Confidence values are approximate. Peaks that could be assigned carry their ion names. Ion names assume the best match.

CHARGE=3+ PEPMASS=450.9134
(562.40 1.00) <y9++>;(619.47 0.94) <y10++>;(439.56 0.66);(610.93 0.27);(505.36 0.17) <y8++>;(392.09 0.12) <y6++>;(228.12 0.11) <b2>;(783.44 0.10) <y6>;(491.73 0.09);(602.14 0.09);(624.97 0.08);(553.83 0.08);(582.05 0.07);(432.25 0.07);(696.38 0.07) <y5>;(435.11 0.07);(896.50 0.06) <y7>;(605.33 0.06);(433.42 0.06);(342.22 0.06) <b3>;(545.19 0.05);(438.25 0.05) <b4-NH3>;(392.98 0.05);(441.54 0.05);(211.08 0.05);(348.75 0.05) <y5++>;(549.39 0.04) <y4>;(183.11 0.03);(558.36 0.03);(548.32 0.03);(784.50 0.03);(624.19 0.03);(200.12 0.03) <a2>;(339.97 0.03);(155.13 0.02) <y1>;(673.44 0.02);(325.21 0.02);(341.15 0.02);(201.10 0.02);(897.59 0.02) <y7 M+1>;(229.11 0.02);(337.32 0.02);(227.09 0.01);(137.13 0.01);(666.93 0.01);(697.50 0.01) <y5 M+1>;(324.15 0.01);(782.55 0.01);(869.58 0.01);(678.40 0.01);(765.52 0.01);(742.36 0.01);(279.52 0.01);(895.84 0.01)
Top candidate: LNNIISFEQHK(+8.01) (prob. 99%)
Modified residues: a heavy SILAC label on K11; Theoretical neutral mass: 1349.7183 Da; Precursor error: +0.1 ppm; Explained intensity: 56%; Bond coverage: 8 of 10; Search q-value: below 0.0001; Protein: Demethylmenaquinone methyltransferase (menG, A6QH20); Order taken from the database: E8-H10

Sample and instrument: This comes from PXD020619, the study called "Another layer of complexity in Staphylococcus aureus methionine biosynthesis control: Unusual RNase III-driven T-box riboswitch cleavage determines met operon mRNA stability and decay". The specimen is from Staphylococcus aureus subsp. aureus str. Newman. Conditions of this sample: strain: Newman; material: cells; medium: chemically defined medium without methionine; treatment: methionine addition after methionine deprivation; dose: 10 mM methionine. Protein digestion was performed with trypsin. Fragments were measured at unit resolution, so match them within 0.5 m/z.